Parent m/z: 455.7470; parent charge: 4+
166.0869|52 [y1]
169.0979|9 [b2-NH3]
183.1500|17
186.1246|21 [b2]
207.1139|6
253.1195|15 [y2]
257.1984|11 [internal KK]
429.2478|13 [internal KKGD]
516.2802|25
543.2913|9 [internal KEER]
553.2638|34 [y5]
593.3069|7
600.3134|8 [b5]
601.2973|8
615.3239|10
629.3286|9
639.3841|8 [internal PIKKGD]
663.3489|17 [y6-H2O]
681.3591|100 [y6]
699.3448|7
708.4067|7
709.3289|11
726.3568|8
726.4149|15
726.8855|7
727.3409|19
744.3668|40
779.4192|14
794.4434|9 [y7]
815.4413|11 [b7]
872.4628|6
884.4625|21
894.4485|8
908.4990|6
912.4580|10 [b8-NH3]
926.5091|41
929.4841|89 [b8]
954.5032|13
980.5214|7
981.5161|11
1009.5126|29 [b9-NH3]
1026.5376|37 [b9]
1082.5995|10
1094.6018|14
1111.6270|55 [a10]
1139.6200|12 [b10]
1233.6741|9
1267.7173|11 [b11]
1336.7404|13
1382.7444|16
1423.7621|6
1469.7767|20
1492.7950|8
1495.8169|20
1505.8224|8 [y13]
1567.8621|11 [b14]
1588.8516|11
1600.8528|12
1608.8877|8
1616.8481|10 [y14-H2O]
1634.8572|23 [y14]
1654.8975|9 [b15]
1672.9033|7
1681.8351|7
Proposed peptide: GKEERKSNPIKKGDSF (prob. 99%)
Modifications: none; Theoretical neutral mass: 1818.9588 Da; Precursor mass error: +0.0 ppm; Explained intensity: 56%; Bonds covered: 10 of 15; From protein: 32 kDa beta-galactoside-binding lectin (lec-1, P36573); Species: Caenorhabditis elegans; Order not shown by the fragments: G1-K2, E4-R5, K6-S7, K12-D14

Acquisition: The sample originates from Caenorhabditis elegans. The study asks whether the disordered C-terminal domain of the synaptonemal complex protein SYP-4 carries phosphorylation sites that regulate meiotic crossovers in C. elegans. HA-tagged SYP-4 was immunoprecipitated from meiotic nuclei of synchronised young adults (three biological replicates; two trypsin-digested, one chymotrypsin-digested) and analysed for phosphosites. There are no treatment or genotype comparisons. Experimental condition: strain: syp-4::ha(ie29); gfp::cosa-1(meIs8); genotype: HA-tagged SYP-4, GFP-tagged COSA-1; material: meiotic nuclei from germline; time: young adult (48 hours after L1); medium: peptone-enriched nematode growth medium with E. coli OP50; treatment: bait: anti-HA antibody (SYP-4::HA); extract: anti-HA immunoprecipitation, in-gel digestion. The peptides result from digestion with chymotrypsin.